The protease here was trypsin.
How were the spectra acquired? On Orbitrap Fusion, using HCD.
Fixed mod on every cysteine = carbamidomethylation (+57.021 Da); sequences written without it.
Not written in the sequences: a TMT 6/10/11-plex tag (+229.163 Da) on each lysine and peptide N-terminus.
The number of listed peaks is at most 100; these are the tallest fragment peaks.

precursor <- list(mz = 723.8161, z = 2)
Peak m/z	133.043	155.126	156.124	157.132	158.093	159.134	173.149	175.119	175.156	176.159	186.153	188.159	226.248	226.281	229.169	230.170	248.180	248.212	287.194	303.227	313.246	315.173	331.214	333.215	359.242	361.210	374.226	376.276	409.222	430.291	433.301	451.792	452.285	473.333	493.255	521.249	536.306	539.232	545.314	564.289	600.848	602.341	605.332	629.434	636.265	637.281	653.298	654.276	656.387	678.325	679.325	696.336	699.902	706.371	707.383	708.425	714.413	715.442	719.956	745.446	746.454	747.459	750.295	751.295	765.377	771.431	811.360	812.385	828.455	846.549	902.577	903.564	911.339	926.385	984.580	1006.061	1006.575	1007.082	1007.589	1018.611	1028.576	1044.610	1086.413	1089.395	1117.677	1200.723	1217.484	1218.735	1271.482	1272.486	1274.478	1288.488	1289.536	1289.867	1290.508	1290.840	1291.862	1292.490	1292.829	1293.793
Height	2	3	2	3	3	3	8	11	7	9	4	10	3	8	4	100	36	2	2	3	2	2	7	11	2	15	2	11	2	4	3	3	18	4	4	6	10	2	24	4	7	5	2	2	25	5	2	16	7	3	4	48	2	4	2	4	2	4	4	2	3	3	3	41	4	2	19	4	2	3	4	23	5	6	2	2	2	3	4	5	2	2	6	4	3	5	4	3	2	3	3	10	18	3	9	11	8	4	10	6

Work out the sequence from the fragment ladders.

With a charge of 2+, the precursor at m/z 723.8161 amounts to 1445.618 Da as a neutral molecule.

Reading the y ions from the C-terminus, with water plus a proton (19.018) as the start:
y1 376.276: +357.258 = K(+229.16)
y2 536.306: +160.030 = C(+57.02)
y3 696.336: +160.030 = C(+57.02)
y4 811.360: +115.024 = maybe D
y5 926.385: +115.025 = D
y6 1086.413: +160.028 = C(+57.02)
MH+ - last y ion: 360.21 = M with the terminal +229.16

b series (read from the N-terminus; start 1.007, a proton):
b1 361.210: +360.203 = M with the terminal +229.16
b2 521.249: +160.039 = C(+57.02)
b3 636.265: +115.016 = D
b4 751.295: +115.030 = maybe D
b5 911.339: +160.044 = C(+57.02)
Remaining mass between the last b ion and MH+ - H2O: 517.28 = possibly C(+57.02) + K(+229.16) (order not shown)

These singly charged ions give only part of the sequence: MCD[gap 115.030]CCK.

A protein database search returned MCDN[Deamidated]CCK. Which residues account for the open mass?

- N[Deamidated]: calculated 115.027, observed 115.030
Peptide mass: 1445.618 Da (calculated).

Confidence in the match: 0.99
Peak assignments: [(376.276, "y1"), (536.306, "y2"), (696.336, "y3"), (811.360, "y4"), (926.385, "y5"), (1086.413, "y6"), (361.210, "b1"), (521.249, "b2"), (636.265, "b3"), (751.295, "b4"), (911.339, "b5"), (678.325, "y3-H2O"), (333.215, "a1"), (133.043, "immonium C(cam)"), (230.170, "cleaved tag")]